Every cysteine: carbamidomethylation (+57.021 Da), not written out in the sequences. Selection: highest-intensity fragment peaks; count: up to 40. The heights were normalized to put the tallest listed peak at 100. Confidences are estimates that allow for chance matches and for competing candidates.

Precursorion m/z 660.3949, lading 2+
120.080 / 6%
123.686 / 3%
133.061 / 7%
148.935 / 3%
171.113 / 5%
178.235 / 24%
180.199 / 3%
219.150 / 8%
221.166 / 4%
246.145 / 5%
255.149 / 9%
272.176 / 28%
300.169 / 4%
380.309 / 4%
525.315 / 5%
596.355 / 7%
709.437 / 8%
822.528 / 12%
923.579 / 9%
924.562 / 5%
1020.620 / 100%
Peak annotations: 1020.620 -> y10, 272.176 -> a2, 822.528 -> y8, 923.579 -> y9, 709.437 -> y7, 596.355 -> y6, 171.113 -> internal LG, 525.315 -> y5, 300.169 -> b2
Candidate: WLPTLIAAHLGK, 0.99
Chemical formula: C64H102N16O14; Calculated mass: 1318.7761 Da; Precursor mass error: -0.7 ppm; Intensity explained: 69%; Protein's organism: Trichoplusia ni

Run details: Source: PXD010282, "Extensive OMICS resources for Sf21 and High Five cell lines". The study covers Spodoptera frugiperda and Trichoplusia ni. Conditions of this sample: strain: High Five; material: cells; extract: tryptic peptides, high pH reversed-phase prefractionated; method: MaxQuant Andromeda peak list, HCD FTMS. Proteins were subjected to digestion with trypsin. Where isotope peaks gave a fragment's charge, it was converted to its singly charged m/z.